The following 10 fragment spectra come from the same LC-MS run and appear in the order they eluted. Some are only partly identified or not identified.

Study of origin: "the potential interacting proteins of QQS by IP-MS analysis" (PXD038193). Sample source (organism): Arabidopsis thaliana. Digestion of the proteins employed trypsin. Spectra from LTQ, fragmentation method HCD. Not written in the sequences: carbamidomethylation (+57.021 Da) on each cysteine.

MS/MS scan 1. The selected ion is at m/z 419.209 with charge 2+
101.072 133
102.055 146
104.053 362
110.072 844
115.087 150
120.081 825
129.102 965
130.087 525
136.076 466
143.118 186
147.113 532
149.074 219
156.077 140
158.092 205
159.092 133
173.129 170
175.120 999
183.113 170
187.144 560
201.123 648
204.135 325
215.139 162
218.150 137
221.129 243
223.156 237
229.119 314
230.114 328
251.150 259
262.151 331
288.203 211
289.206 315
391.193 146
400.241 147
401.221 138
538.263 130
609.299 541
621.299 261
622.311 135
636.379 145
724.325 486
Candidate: IDAFESR
Estimated probability: 95%
Also possible: none close
Modified residues: none
Matched intensity: 36%
Observed mass: 836.403 Da
Order taken from the database: none
Annotation: 102.055 -> immonium E, 120.081 -> immonium F, 158.092 -> y1-NH3, 175.120 -> y1, 201.123 -> a2, 229.119 -> b2, 262.151 -> y2, 391.193 -> y3, 538.263 -> y4, 609.299 -> y5, 724.325 -> y6

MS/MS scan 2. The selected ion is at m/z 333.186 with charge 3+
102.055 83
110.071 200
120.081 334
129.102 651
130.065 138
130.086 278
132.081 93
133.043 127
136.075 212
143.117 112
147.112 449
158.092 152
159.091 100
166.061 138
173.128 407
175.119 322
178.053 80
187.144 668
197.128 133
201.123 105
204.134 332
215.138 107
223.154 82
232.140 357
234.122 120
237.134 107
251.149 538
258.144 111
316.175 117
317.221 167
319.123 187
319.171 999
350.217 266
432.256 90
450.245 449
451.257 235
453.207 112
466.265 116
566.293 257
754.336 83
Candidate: TLDHVLSGR
Estimated probability: 85%
Also possible: none close
Modified residues: none
Matched intensity: 38%
Observed mass: 996.536 Da
Order taken from the database: T1-L2, D3-V5
Annotation: 110.071 -> immonium H, 158.092 -> y1-NH3, 175.119 -> y1, 187.144 -> a2, 197.128 -> b2-H2O, 215.138 -> b2, 232.140 -> y2, 258.144 -> int(LSG), 319.171 -> y3, 350.217 -> int(HVL), 432.256 -> y4, 566.293 -> b5

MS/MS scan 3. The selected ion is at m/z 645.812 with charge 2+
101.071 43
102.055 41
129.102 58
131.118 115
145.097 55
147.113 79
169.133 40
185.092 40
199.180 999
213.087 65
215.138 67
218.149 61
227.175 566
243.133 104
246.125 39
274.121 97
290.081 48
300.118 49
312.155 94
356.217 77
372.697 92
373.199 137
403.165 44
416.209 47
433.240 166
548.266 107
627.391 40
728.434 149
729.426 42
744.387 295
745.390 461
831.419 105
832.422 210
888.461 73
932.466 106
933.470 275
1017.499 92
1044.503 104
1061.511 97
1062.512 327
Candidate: LCECPTVQGVK
Estimated probability: 90%
Also possible: none close
Modified residues: only the fixed ones
Matched intensity: 13%
Observed mass: 1289.609 Da
Order taken from the database: L1-C2, P5-V10
Annotation: 101.071 -> immonium Q, 102.055 -> immonium E, 129.102 -> y1-H2O, 147.113 -> y1, 246.125 -> a2, 274.121 -> b2, 403.165 -> b3, 728.434 -> y7, 888.461 -> y8, 1017.499 -> y9
Another precursor seems to contribute: LLETSPVDSQAK (2+), giving 218.149 -> y2, 227.175 -> b2, 356.217 -> b3, 433.240 -> y4, 548.266 -> y5, 744.387 -> y7, 831.419 -> y8, 932.466 -> y9, 1061.511 -> y10

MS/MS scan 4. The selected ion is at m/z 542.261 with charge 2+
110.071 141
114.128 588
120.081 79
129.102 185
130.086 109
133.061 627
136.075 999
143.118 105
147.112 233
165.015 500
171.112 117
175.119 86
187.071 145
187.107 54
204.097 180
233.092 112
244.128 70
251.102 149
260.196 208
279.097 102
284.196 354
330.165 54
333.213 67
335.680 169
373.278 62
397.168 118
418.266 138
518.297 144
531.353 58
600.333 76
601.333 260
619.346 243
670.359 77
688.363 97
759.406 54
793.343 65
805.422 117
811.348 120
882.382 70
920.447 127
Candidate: YDNCISAIK
Estimated probability: 99%
Also possible: none close
Modified residues: only the fixed ones
Matched intensity: 33%
Observed mass: 1082.507 Da
Order taken from the database: N3-C4, S6-A7
Annotation: 129.102 -> y1-H2O, 130.086 -> y1-NH3, 136.075 -> immonium Y, 147.112 -> y1, 251.102 -> a2, 260.196 -> y2, 279.097 -> b2, 418.266 -> y4, 531.353 -> y5, 805.422 -> y7, 920.447 -> y8

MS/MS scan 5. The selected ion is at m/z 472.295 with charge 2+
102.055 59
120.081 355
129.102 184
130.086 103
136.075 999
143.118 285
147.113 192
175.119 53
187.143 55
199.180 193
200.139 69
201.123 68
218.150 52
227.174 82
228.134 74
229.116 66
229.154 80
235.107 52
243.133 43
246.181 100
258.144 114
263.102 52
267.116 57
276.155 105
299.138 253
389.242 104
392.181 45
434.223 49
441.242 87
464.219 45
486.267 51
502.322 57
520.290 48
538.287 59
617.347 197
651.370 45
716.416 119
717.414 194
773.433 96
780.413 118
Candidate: IIASIGLEK
Estimated probability: 70%
Also possible: none close
Observed mass: 942.575 Da
Annotation: 102.055 -> immonium E, 129.102 -> y1-H2O, 130.086 -> y1-NH3, 147.113 -> y1, 199.180 -> a2, 227.174 -> b2, 258.144 -> y2-H2O, 276.155 -> y2, 389.242 -> y3, 717.414 -> y7

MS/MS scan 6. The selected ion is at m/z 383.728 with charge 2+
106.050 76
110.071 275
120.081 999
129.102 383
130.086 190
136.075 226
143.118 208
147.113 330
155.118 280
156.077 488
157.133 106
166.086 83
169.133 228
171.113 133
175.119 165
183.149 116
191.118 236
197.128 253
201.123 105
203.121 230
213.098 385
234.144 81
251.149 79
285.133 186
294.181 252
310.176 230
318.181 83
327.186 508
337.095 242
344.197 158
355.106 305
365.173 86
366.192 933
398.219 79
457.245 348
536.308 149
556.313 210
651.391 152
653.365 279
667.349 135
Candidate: LPVNAPR
Estimated probability: 65%
Also possible: none close
Observed mass: 765.441 Da
Annotation: 175.119 -> y1, 183.149 -> a2, 327.186 -> y6(2+), 457.245 -> y4, 556.313 -> y5, 653.365 -> y6

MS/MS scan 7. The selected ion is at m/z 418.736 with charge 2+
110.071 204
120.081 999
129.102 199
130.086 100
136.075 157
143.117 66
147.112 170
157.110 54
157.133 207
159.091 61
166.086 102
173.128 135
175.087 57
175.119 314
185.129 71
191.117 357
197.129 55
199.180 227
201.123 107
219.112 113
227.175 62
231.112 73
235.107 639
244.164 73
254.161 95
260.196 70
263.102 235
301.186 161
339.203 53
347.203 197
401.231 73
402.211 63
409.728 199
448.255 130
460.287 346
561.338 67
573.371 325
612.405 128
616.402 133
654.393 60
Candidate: QFIFGPK
Estimated probability: 95%
Also possible: none close
Modified residues: none
Matched intensity: 30%
Observed mass: 835.457 Da
Order taken from the database: Q1-F2
Annotation: 120.081 -> immonium F, 129.102 -> y1-H2O, 130.086 -> y1-NH3, 147.112 -> y1, 244.164 -> y2, 301.186 -> y3, 409.728 -> precursor-H2O(2+), 448.255 -> y4, 561.338 -> y5

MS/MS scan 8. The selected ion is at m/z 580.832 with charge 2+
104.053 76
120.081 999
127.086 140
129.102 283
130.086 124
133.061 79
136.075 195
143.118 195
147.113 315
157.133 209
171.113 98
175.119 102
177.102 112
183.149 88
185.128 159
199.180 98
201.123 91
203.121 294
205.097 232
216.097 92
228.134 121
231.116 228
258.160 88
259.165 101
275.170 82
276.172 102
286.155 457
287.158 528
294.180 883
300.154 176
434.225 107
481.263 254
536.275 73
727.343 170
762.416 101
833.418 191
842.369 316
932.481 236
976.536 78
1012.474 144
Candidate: IADVLLLM[+15.9949]EK
Estimated probability: 90%
Also possible: none close
Modified residues: oxidation on M8
Matched intensity: 18%
Observed mass: 1159.649 Da
Order taken from the database: I1-A2, V4-L6, L7-E9
Annotation: 104.053 -> immonium M, 129.102 -> y1-H2O, 130.086 -> y1-NH3, 147.113 -> y1, 157.133 -> a2, 185.128 -> b2, 300.154 -> b3, 536.275 -> y4, 976.536 -> y8

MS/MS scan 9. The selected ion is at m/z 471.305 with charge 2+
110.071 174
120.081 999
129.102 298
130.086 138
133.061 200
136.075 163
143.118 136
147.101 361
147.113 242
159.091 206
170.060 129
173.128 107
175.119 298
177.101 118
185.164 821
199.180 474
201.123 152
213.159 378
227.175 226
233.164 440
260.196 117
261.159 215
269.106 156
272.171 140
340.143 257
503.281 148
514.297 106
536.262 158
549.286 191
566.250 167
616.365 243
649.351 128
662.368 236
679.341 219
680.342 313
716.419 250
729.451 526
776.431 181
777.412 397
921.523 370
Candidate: LVILDQLK
Estimated probability: 90%
Also possible: none close
Modified residues: none
Matched intensity: 28%
Observed mass: 940.595 Da
Order taken from the database: L1-V2, D5-Q6
Annotation: 129.102 -> y1-H2O, 130.086 -> y1-NH3, 147.113 -> y1, 185.164 -> a2, 213.159 -> b2, 260.196 -> y2, 503.281 -> y4, 616.365 -> y5, 729.451 -> y6
Another precursor seems to contribute: MHAPVLVLSDSLK (3+), giving 269.106 -> b2, 340.143 -> b3, 536.262 -> b5, 549.286 -> y5, 649.351 -> b6, 662.368 -> y6

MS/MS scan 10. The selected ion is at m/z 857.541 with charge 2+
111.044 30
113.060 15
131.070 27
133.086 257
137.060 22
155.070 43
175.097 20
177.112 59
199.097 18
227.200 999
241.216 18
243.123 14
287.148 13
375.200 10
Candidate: not identified
Observed mass: 1713.067 Da